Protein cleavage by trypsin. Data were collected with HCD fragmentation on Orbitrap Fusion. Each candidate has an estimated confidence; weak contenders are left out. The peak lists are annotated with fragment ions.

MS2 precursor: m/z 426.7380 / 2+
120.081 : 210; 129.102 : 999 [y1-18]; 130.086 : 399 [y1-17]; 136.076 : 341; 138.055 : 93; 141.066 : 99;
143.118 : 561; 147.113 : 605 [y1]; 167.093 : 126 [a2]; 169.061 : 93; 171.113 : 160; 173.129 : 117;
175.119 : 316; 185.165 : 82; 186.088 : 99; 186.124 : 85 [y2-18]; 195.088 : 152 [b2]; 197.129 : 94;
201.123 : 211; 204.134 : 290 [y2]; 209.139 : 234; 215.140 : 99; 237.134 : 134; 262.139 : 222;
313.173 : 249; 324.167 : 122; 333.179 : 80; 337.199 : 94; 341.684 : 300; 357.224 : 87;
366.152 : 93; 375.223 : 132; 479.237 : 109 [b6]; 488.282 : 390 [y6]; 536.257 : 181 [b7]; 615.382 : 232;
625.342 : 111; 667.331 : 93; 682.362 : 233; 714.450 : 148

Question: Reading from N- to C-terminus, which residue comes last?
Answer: Lysine, i.e. K.

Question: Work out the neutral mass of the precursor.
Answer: 851.461 Da [(m/z − 1.00728) × 2].

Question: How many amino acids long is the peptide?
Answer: 10 residues in total.

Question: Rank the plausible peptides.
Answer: HGGLGGGIGK (confident, 99%)